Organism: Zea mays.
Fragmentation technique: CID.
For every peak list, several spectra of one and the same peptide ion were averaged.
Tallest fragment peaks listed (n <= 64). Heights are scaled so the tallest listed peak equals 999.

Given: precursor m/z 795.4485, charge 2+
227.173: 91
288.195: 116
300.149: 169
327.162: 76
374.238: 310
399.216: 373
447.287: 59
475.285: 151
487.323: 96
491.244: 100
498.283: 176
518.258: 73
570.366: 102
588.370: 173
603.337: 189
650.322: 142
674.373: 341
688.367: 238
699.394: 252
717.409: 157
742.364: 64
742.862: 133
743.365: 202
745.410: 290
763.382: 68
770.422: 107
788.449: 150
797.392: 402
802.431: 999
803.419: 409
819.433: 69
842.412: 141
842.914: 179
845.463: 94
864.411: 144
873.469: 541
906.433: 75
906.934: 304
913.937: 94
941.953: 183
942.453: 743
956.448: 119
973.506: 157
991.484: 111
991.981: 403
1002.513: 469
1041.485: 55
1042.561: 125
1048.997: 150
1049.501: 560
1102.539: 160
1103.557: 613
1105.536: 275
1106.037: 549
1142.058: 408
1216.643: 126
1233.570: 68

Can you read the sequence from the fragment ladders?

Precursor at m/z 795.4485 and 2+, hence neutral mass 1588.882 Da.

Series: y; read from: C-terminus; start: water plus a proton (19.018):
y2 288.195: +269.177 = a gap (could be L/I + R, in either order)
y ion 603.337: +315.142 = a stretch that the mass alone does not identify
y ion 674.373: +71.036 = A
y ion 745.410: +71.037 = A
y ion 802.431: +57.021 = G
y ion 873.469: +71.038 = A
y ion 1002.513: +129.044 = E
y ion 1103.557: +101.044 = T
y ion 1216.643: +113.086 = L/I
Delta (MH+ - last y): 373.25 = a stretch that the mass alone does not identify

Starting from a proton (1.007), the b series reads from the N-terminus:
b2 227.173: +226.166 = possibly L/I + L/I
b3 374.238: +147.065 = F
b4 487.323: +113.085 = L/I
b5 588.370: +101.047 = T
b6 717.409: +129.039 = E
b7 788.449: +71.040 = A
b8 845.463: +57.014 = G

Reading, N- to C-terminus: [226.166]FLTEAGAA[315.142][269.177] (unresolved stretches are given as masses). I and L are not distinguished.

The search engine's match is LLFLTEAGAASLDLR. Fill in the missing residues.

LL accounts for the 226.166 gap (calc. 226.168).
SLD accounts for the 315.142 gap (calc. 315.143).
LR accounts for the 269.177 gap (calc. 269.185).
Total: 1588.882 Da calculated, 1588.882 Da from the precursor.

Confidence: 99%
Assigned peaks:
288.195,y2
603.337,y5
674.373,y6
745.410,y7
802.431,y8
873.469,y9
1002.513,y10
1103.557,y11
1216.643,y12
227.173,b2
374.238,b3
487.323,b4
588.370,b5
717.409,b6
788.449,b7
845.463,b8
570.366,b5-H2O
699.394,b6-H2O
770.422,b7-H2O
475.285,internal LFLT
491.244,internal FLTE